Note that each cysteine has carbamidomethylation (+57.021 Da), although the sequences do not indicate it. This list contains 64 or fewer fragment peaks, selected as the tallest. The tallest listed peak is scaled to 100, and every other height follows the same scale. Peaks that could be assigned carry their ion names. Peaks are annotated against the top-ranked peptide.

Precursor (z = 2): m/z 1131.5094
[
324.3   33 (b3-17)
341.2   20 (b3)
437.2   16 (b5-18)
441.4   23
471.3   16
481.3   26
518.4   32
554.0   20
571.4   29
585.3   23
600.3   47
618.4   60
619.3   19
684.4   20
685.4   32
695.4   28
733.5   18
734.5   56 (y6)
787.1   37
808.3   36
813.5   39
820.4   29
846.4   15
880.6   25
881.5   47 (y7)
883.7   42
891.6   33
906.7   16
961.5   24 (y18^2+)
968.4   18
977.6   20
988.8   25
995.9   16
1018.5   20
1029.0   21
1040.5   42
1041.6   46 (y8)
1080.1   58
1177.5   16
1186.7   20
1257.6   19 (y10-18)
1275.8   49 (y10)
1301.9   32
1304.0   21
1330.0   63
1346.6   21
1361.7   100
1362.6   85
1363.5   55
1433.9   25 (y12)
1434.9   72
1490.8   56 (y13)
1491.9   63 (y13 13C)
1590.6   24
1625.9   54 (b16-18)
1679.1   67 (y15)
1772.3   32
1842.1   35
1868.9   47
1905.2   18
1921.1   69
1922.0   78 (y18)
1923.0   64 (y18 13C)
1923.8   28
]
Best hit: NLIGGESTGASFSCFDEIN(+0.98)SR
ID confidence: 90%
Monoisotopic mass: 2260.9906 Da | Error: +6.0 ppm | Intensity explained: 31% | Bonds covered: 8 of 20 | Order taken from the database: N1-I3, G4-E6, S7-T8, A10-S11, F12-S13, D16-R21

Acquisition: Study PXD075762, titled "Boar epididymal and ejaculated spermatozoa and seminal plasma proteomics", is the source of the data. The sample material stems from Sus scrofa domesticus. Sample details: strain: Pietrain; material: epididymal spermatozoa; health: mature fertile; fraction: gel band 20; extract: SDS extraction, SDS-PAGE in-gel tryptic digest. The digesting enzyme was trypsin. Spectra were acquired by CID fragmentation; the instrument was LTQ Orbitrap Velos. Low-resolution MS/MS; allow 0.5 m/z on fragment masses.